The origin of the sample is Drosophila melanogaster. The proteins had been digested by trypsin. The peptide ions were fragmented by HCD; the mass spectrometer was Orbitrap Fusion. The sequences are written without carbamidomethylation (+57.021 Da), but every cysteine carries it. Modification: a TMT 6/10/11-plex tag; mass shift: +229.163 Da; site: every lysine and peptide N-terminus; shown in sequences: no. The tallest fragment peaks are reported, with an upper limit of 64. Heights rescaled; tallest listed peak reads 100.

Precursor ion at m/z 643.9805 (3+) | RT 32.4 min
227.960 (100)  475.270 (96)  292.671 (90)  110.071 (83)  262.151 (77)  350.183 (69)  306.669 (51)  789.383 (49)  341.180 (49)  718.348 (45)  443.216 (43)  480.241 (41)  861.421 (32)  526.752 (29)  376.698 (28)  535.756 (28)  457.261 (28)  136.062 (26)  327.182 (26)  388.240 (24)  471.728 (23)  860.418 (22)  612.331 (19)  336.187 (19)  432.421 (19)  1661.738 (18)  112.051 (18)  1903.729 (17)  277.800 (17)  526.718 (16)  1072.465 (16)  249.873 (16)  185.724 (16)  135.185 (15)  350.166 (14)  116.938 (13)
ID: ASSHSADGQAAGGINDSR
Certainty: high
Elemental formula: C73[13C]4H125N26[15N]O31
Theoretical neutral mass: 1928.9139 Da
Intensity explained: 59%
Source protein: Protein furry (fry, Q9VT28)
Residues: 1837-1854
Organism: Drosophila melanogaster
Ions assigned: 110.071 (imm. H); 262.151 (y2); 306.669 (b4++); 341.180 (b5-H2O++); 350.183 (b5++); 376.698 (b6-H2O++); 388.240 (b2); 443.216 (b7++); 457.261 (b3-H2O); 471.728 (b8++); 475.270 (b3); 526.752 (b9-H2O++); 535.756 (b9++); 612.331 (b4); 718.348 (y7); 789.383 (y8); 860.418 (y9)